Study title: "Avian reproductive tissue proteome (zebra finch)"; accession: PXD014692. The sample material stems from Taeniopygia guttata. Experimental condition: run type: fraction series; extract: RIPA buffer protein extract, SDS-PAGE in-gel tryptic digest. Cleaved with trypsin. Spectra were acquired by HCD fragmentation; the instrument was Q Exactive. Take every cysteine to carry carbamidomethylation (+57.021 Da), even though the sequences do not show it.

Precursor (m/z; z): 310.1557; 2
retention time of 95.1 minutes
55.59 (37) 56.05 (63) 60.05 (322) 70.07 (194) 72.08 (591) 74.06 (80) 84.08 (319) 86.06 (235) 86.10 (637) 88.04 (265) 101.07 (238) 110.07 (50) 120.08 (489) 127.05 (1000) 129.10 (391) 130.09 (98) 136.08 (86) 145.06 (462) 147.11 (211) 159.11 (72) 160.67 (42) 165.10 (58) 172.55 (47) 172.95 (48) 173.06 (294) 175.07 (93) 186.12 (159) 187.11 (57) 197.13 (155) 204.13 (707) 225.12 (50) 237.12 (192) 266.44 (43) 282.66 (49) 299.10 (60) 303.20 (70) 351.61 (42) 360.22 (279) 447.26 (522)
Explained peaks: imm(S) 60.05; imm(V) 72.08; imm(K-NH3) 84.08; imm(D) 88.04; y(1)-H2O 129.10; y(1)-NH3 130.09; a(2) 145.06; y(1) 147.11; b(2) 173.06; y(2)-H2O 186.12; y(2)-NH3 187.11; y(2) 204.13; b(4)-H2O 299.10; y(3) 303.20; y(4) 360.22; y(5) 447.26
Best match: GDSGVGK
How sure: 99%
Modifications: none
Calculated mass: 618.2973 Da
Precursor mass error: -0.7 ppm
Explained intensity: 55%
Cleavages seen: 5 of 6
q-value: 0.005
Neutral mass: 618.297 Da
Termini: one end was not made by the enzyme
Order not shown by the fragments: G1-D2